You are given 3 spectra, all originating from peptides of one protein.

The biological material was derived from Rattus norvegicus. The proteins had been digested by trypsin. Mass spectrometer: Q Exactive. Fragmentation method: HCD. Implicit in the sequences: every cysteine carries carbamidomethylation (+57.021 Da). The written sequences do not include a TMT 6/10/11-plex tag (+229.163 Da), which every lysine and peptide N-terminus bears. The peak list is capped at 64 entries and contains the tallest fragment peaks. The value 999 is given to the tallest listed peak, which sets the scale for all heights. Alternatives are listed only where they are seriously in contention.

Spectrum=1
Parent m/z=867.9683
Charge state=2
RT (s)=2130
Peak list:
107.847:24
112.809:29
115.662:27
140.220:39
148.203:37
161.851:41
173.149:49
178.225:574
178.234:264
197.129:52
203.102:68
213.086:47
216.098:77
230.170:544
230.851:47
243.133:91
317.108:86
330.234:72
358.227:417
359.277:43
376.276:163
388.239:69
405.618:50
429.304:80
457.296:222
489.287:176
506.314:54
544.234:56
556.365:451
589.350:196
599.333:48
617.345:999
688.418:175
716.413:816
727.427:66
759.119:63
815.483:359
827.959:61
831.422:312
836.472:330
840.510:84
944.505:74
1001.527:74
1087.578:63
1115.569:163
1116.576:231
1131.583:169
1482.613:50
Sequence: QVVCDLGNPM[Oxidation]K
Match probability: 0.99
Identified fragments: 376.276 = y1; 358.227 = b1; 457.296 = b2; 556.365 = b3; 831.422 = b5; 944.505 = b6; 1001.527 = b7; 1115.569 = b8; 727.427 = y5-CH4SO; 840.510 = y6-CH4SO; 330.234 = a1; 429.304 = a2; 1087.578 = a8; 230.170 = whole tag
Further peaks fit a co-eluting peptide: SATQVVSNDENTEL/2 at m/z 868.43, with 388.239 = b2; 489.287 = b3; 617.345 = b4; 716.413 = b5; 815.483 = b6; 1131.583 = b9

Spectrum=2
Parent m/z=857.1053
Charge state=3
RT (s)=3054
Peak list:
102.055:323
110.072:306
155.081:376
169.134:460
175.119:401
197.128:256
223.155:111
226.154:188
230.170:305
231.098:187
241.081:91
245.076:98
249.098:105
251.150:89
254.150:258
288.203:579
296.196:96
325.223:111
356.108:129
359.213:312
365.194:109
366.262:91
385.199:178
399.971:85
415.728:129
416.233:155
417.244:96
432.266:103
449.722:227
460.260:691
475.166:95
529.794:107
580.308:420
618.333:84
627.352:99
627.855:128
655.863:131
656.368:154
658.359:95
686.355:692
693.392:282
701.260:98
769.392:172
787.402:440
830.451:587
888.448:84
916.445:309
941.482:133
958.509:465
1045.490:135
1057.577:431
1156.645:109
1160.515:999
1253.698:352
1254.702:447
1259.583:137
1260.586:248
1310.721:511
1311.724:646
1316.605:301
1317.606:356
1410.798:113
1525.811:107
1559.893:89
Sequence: ETPETEEDVGPVVQHIYELR
Match probability: 0.99
Identified fragments: 175.119 = y1; 288.203 = y2; 417.244 = y3; 580.308 = y4; 693.392 = y5; 830.451 = y6; 415.728 = y6++; 958.509 = y7; 1057.577 = y8; 1156.645 = y9; 1253.698 = y10; 627.352 = y10++; 1310.721 = y11; 655.863 = y11++; 359.213 = b1; 460.260 = b2; 686.355 = b4; 787.402 = b5; 916.445 = b6; 1045.490 = b7; 1160.515 = b8; 1259.583 = b9; 1316.605 = b10; 941.482 = y7-NH3; 769.392 = b5-H2O; 432.266 = a2; 658.359 = a4; 888.448 = a6; 155.081 = internal GP; 169.134 = internal PV-CO; 197.128 = internal PV; 223.155 = internal HI-CO; 231.098 = internal ET; 245.076 = internal ED; 251.150 = internal HI; 254.150 = internal VGP; 296.196 = internal PVV; 365.194 = internal VQH; 475.166 = internal TEED; 701.260 = internal PETEED; 102.055 = imm. E; 110.072 = imm. H; 230.170 = whole tag; 627.855 = y10++ isotope; 656.368 = y11++ isotope; 1254.702 = y10 isotope; 1311.724 = y11 isotope; 1317.606 = b10 isotope

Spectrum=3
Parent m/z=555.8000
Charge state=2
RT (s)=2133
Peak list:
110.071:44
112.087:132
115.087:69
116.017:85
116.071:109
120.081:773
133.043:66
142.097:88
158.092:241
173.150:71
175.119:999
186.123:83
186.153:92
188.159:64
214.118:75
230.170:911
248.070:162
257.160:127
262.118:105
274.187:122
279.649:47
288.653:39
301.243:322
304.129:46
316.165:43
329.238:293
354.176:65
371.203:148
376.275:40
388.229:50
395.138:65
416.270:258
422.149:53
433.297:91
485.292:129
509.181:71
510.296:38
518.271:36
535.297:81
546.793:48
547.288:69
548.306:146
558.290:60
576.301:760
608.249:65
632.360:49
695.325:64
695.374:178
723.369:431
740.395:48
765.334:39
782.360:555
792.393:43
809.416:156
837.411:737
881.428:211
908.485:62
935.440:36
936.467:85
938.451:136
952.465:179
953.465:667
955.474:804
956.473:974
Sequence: VSCFNVR
Match probability: 0.99
Identified fragments: 175.119 = y1; 274.187 = y2; 388.229 = y3; 535.297 = y4; 695.325 = y5; 782.360 = y6; 329.238 = b1; 416.270 = b2; 576.301 = b3; 723.369 = b4; 837.411 = b5; 158.092 = y1-NH3; 257.160 = y2-NH3; 371.203 = y3-NH3; 518.271 = y4-NH3; 765.334 = y6-NH3; 558.290 = b3-H2O; 301.243 = a1; 548.306 = a3; 695.374 = a4; 809.416 = a5; 546.793 = parent-H2O++; 547.288 = parent-NH3++; 186.123 = internal NV-CO; 214.118 = internal NV; 248.070 = internal SC; 262.118 = internal FN; 395.138 = internal SCF; 422.149 = internal CFN; 509.181 = internal SCFN; 112.087 = imm. R-NH3; 120.081 = imm. F; 133.043 = imm. C(cam); 230.170 = whole tag

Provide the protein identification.
Integrin subunit alpha V (Itgav, F1LZX9).

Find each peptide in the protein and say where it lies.
VSCFNVR (500-506), QVVCDLGNPMK (708-718), ETPETEEDVGPVVQHIYELR (794-813).

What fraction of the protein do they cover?
Sequence coverage is 4% (38 of 1043 residues).